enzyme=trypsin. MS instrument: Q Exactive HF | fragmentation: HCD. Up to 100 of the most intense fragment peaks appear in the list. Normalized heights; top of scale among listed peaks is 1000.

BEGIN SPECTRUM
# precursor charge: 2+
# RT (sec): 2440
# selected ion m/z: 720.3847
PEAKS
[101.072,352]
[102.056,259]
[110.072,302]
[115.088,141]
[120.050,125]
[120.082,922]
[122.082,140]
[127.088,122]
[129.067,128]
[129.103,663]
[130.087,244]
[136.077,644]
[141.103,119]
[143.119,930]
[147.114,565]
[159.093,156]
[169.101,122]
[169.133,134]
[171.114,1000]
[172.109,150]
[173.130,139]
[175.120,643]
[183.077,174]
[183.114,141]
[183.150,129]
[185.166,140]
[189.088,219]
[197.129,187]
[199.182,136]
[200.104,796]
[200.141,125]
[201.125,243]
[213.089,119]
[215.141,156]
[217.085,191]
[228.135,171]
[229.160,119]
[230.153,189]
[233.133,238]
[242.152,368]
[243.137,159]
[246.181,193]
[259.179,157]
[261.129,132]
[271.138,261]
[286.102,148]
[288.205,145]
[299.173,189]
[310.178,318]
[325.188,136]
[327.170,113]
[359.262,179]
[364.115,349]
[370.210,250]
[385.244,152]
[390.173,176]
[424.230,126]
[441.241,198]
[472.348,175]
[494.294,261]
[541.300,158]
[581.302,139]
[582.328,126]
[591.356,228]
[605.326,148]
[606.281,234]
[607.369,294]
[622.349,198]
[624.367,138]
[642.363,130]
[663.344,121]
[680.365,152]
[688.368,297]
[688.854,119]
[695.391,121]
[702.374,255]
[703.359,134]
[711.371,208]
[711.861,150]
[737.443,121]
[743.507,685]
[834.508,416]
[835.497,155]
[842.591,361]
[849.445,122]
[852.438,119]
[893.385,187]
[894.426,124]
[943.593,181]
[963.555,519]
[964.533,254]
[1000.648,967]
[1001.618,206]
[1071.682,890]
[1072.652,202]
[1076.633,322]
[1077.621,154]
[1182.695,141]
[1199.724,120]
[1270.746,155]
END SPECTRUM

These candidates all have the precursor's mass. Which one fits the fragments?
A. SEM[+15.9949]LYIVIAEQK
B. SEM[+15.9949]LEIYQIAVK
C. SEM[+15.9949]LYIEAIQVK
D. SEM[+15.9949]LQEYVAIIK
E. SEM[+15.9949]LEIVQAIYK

It's E: SEM[+15.9949]LEIVQAIYK. b and y ions matched to peaks: 5 for A, 7 for B, 6 for C, 6 for D and 9 for E.

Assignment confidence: secure
Fragment ions: 101.072 [immonium Q]; 102.056 [immonium E]; 129.103 [y1-H2O]; 130.087 [y1-NH3]; 136.077 [immonium Y]; 147.114 [y1]; 189.088 [a2]; 217.085 [b2]; 310.178 [y2]; 364.115 [b3]; 494.294 [y4]; 605.326 [y5-NH3]; 622.349 [y5]; 711.371 [p-H2O^2]; 711.861 [p-NH3^2]; 834.508 [y7]; 963.555 [y8]; 1076.633 [y9]
Another precursor seems to contribute: AVAQAGTVGTLLIVK (2+, m/z 720.95): 171.114 [b2]; 242.152 [b3]; 246.181 [y2]; 359.262 [y3]; 370.210 [b4]; 472.348 [y4]; 743.507 [y7]; 1071.682 [y11]